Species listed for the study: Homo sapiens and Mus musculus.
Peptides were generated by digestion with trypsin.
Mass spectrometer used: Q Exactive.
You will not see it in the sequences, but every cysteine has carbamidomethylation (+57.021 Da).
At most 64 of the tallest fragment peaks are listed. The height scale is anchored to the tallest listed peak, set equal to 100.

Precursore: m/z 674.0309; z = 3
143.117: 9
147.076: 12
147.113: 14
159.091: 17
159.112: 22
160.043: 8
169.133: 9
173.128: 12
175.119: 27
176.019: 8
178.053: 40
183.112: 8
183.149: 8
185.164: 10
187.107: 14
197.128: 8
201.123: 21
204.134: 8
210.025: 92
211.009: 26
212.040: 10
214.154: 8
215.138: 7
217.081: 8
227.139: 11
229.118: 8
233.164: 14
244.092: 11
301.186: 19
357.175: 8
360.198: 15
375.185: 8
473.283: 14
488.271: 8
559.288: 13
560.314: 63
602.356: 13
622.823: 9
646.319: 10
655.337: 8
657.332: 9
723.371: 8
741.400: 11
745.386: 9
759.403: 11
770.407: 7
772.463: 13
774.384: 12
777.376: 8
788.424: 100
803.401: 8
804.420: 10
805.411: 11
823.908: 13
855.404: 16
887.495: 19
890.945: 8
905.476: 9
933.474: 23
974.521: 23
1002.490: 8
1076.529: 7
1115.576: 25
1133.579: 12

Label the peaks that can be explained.
y7 788.424, y5 560.314, y1 175.119, b11-H2O 1115.576, y9 974.521, b9 933.474, y8 887.495, y3 360.198, y4 473.283, a2 147.076, b11 1133.579, b3-H2O 244.092, b8 804.420, a9 905.476, y6-H2O 657.332, b5 488.271, b4-H2O 357.175, b4 375.185, y7-H2O 770.407

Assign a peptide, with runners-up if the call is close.
SSSILKGMELSVLDSLNAR
Conf.: confident, 99%
Could also be: n/a

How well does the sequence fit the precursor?
Computed m/z 674.0296, giving +1.9 ppm error.

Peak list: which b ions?
b4, b5, b8, b9 and b11.

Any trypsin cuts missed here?
Missed cleavages: 1; C-terminal to K6.